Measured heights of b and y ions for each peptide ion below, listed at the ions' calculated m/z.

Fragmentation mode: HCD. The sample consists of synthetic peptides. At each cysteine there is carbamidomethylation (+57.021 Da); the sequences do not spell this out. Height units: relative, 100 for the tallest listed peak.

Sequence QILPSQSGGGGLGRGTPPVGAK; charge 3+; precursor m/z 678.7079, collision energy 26
242.150 21 b2
355.234 13 b3
568.345 2 y6
640.857 5 y15++
667.377 2 b6
684.373 12 y16++
748.402 5 y17++
791.918 7 y18++
840.445 100 y19++
896.987 32 y20++

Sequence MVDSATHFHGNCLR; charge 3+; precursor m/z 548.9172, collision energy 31
175.119 10 y1
231.116 15 b2
288.203 1 y2
346.143 2 b3
378.682 2 y6++
452.216 4 y7++
520.746 18 y8++
562.277 4 y4
571.270 13 y9++
606.788 9 y10++
619.298 25 y5
650.304 31 y11++
707.818 100 y12++
756.357 36 y6
757.352 48 y13++
903.425 29 y7
1040.484 8 y8

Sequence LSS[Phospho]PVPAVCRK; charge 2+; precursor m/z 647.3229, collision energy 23
147.113 4 y1
201.123 6 b2
365.705 11 y6++
368.122 19 b3
463.245 9 y3
463.766 42 y8++
547.265 27 y9++
562.313 4 y4
564.243 31 b5
590.781 4 y10++
730.403 100 y6
926.524 36 y8

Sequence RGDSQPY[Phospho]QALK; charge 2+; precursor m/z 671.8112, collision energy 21
147.113 57 y1
214.130 14 b2
260.197 38 y2
329.157 99 b3
331.234 15 y3
542.216 80 b9++
544.247 84 b5
598.758 13 b10++
799.375 86 y6
1012.388 16 b8
1014.466 88 y8
1083.426 55 b9
1196.510 100 b10